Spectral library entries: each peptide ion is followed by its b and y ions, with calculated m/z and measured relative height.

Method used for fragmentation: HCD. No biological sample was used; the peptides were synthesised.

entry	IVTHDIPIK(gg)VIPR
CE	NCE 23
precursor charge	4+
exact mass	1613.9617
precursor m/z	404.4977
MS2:
[136.589, 0.03] y2^2+
[175.119, 0.07] y1
[193.132, 0.01] y3^2+
[213.160, 0.15] b2
[226.137, 0.01] b4^2+
[242.666, 0.02] y4^2+
[272.172, 1.00] y2
[283.650, 0.10] b5^2+
[312.871, 0.07] y7^3+
[340.192, 0.12] b6^2+
[363.735, 0.27] y5^2+
[377.889, 0.11] b9^3+
[385.256, 0.60] y3
[388.719, 0.30] b7^2+
[410.912, 0.08] b10^3+
[420.277, 0.07] y6^2+
[434.594, 0.01] y10^3+
[445.261, 0.05] b8^2+
[448.606, 0.02] b11^3+
[451.266, 0.02] b4
[468.277, 0.24] y11^3+
[468.803, 0.61] y7^2+
[484.324, 0.99] y4
[501.300, 0.44] y12^3+
[525.345, 0.03] y8^2+
[566.293, 0.40] b5
[582.859, 0.01] y9^2+
[615.864, 0.04] b10^2+
[651.388, 0.06] y10^2+
[679.377, 0.45] b6
[701.912, 0.02] y11^2+
[726.462, 0.12] y5
[776.430, 0.09] b7
[889.514, 0.10] b8
END

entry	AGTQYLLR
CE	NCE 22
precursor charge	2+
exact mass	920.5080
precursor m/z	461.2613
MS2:
[129.066, 0.07] b2
[175.119, 0.18] y1
[230.114, 0.27] b3
[288.203, 0.24] y2
[346.708, 0.12] y5^2+
[397.232, 0.37] y6^2+
[401.287, 0.33] y3
[425.743, 0.07] y7^2+
[521.235, 0.05] b5
[564.350, 1.00] y4
[634.320, 0.03] b6
[692.409, 0.42] y5
[747.404, 0.02] b7
[793.457, 0.11] y6
[850.478, 0.12] y7
END

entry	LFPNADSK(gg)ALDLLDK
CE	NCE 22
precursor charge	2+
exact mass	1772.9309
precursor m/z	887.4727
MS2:
[261.160, 0.02] b2
[488.308, 0.01] y4
[603.335, 0.01] y5
[756.906, 0.10] b13^2+
[757.396, 1.00] y13^2+
[787.456, 0.01] y7
[830.931, 0.06] y14^2+
[1116.626, 0.02] y9
[1231.653, 0.02] y10
[1286.638, 0.01] b11
[1302.690, 0.02] y11
[1512.806, 0.01] b13
[1513.786, 0.05] y13
END

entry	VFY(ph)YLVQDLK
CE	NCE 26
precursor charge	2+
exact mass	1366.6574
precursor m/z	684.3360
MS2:
[147.113, 0.10] y1
[247.144, 0.38] b2
[260.197, 0.20] y2
[375.224, 0.14] y3
[490.174, 0.47] b3
[503.282, 0.31] y4
[602.351, 0.42] y5
[634.802, 0.92] y9^2+
[653.237, 0.20] b4
[715.435, 0.26] y6
[766.321, 0.23] b5
[865.390, 0.11] b6
[878.498, 0.45] y7
[993.448, 0.02] b7
[1108.475, 0.05] b8
[1121.528, 1.00] y8
[1221.559, 0.01] b9
[1268.596, 0.13] y9
END

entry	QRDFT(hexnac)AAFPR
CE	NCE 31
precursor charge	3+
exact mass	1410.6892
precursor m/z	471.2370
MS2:
[175.119, 0.59] y1
[210.124, 0.06] y3^2+
[272.172, 0.95] y2
[285.167, 0.46] b2
[400.194, 0.55] b3
[419.240, 0.65] y3
[490.277, 0.94] y4
[547.262, 0.14] b4
[561.314, 1.00] y5
END

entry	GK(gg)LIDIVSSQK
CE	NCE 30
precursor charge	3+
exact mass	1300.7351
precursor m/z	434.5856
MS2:
[147.113, 0.21] y1
[274.656, 0.03] y5^2+
[275.171, 0.08] y2
[300.167, 0.16] b2
[321.184, 0.02] b5^2+
[362.203, 0.19] y3
[413.251, 0.31] b3
[449.235, 1.00] y4
[526.335, 0.12] b4
[548.304, 0.52] y5
[641.362, 0.44] b5
[661.388, 0.08] y6
[754.446, 0.32] b6
[776.415, 0.17] y7
END

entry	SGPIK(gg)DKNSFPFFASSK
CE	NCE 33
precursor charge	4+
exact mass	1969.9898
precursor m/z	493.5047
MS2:
[145.061, 0.14] b2
[147.113, 0.18] y1
[196.611, 0.03] y4^2+
[234.145, 0.26] y2
[242.114, 0.19] b3
[270.145, 0.07] y5^2+
[321.177, 0.50] y3
[355.198, 0.08] b4
[392.214, 0.95] y4
[477.754, 0.04] b8^2+
[521.270, 0.26] b9^2+
[539.282, 1.00] y5
[577.302, 0.06] y14^3+
[594.804, 0.27] b10^2+
[597.336, 0.07] b5
[643.330, 0.11] b11^2+
[686.351, 0.45] y6
[712.362, 0.04] b6
[716.865, 0.04] b12^2+
[783.404, 0.40] y7
[840.457, 0.03] b7
[1188.601, 0.05] b10
END

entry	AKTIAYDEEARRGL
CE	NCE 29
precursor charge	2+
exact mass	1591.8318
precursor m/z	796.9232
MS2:
[200.139, 0.24] b2
[301.187, 0.13] b3
[345.224, 0.07] y3
[414.271, 0.11] b4
[415.728, 0.17] y7^2+
[485.308, 0.09] b5
[572.363, 0.24] y5
[590.291, 0.11] y10^2+
[646.833, 0.11] y11^2+
[648.372, 0.07] b6
[697.357, 0.33] y12^2+
[701.405, 0.15] y6
[702.865, 0.35] b12^2+
[731.376, 0.15] b13^2+
[763.398, 0.65] b7
[830.448, 1.00] y7
[892.441, 0.04] b8
[945.475, 0.11] y8
[1021.484, 0.13] b9
[1092.521, 0.07] b10
[1108.538, 0.07] y9
[1179.575, 0.15] y10
[1393.707, 0.07] y12
END

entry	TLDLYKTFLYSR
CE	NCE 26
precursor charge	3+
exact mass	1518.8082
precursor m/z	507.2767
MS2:
[215.139, 0.13] b2
[262.151, 0.02] y2
[330.166, 0.04] b3
[425.214, 0.07] y3
[457.758, 0.04] y7^2+
[538.298, 0.06] y4
[539.290, 0.09] y8^2+
[595.832, 0.09] y9^2+
[653.346, 1.00] y10^2+
[685.367, 0.05] y5
[709.888, 0.08] y11^2+
[786.414, 0.11] y6
[835.456, 0.01] b7
[914.509, 0.04] y7
[1077.573, 0.01] y8
END

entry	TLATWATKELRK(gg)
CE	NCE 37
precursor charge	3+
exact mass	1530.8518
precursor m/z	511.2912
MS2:
[215.139, 0.50] b2
[261.156, 0.10] y1
[286.176, 0.06] b3
[394.243, 0.08] y5^2+
[417.257, 0.09] y2
[444.767, 0.12] y6^2+
[480.285, 0.15] y7^2+
[530.341, 0.28] y3
[573.325, 0.40] y8^2+
[623.849, 0.23] y9^2+
[659.383, 1.00] y4
[787.478, 0.52] y5
[888.526, 0.94] y6
[959.563, 0.88] y7
[1145.643, 0.18] y8
END